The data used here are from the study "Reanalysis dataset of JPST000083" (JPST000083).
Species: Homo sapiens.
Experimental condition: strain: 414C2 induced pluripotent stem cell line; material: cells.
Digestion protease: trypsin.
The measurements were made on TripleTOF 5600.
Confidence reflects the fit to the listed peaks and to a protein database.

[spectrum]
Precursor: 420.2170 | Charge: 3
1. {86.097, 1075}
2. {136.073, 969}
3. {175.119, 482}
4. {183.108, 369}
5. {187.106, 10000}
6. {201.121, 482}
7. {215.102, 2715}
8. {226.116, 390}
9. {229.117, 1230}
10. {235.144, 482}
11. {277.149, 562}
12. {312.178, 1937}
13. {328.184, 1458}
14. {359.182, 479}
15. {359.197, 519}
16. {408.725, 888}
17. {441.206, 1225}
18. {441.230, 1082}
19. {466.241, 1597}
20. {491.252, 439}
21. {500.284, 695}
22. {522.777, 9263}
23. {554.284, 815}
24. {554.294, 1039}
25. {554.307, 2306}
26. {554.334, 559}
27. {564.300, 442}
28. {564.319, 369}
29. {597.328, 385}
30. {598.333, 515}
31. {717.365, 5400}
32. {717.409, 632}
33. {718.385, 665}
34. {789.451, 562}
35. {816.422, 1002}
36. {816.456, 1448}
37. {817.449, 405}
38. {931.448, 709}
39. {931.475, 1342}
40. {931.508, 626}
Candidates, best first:
* DVLDVYIEHR [very strong]
Modifications: none; Molecular formula: C56H87N15O18; Theoretical neutral mass: 1257.6354 Da; Cleavages seen: 7 of 9; Protein match: DNA replication licensing factor MCM7 (MCM7, P33993); Residues: 97-106; Taxon: Homo sapiens; Order taken from the database: D1-V2, I7-E8
Peak labels:
  86.10 immonium L/I
  136.07 immonium Y
  175.12 y1
  187.11 a2
  215.10 b2
  229.12 LD internal
  312.18 y2
  328.18 b3
  359.18 y5^2
  408.73 y6^2
  466.24 y7^2
  491.25 LDVY internal
  522.78 y8^2
  554.31 y4
  717.37 y5
  816.42 y6
  931.48 y7